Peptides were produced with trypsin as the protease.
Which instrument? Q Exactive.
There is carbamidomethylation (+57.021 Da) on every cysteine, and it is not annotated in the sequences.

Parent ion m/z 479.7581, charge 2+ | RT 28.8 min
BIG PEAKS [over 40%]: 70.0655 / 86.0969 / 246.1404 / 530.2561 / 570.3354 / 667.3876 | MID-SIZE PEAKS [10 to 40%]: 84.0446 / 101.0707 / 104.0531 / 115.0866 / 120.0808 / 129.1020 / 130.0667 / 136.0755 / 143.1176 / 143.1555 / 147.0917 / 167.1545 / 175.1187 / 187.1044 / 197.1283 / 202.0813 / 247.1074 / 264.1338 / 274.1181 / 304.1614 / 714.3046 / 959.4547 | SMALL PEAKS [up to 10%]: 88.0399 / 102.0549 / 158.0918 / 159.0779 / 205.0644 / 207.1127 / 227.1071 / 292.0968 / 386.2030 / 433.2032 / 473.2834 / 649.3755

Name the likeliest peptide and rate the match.
QYPPGLQR (99%)

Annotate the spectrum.
Imm-P 70.0655
Imm-Q-NH3 84.0446
Imm-L/I 86.0969
a1+ 101.0707
Imm-Y 136.0755
y1-NH3+ 158.0918
y1+ 175.1187
a2+ 264.1338
b2-H2O+ 274.1181
y4+ 473.2834
y5+ 570.3354
y6+ 667.3876

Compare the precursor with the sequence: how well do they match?
The theoretical m/z is 479.7589, which gives an error of -1.6 ppm.

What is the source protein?
Plastid ribosomal protein S6 (LOC112292745, A0A2K1JDI7, Physcomitrium patens), residues 93 to 100 (other genes whose proteins hold it: 1).

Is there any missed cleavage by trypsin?
None were missed.

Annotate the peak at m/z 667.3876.
For m/z 667.3876, the assignment is y6+: the last 6 residues (PPGLQR), charge 1+.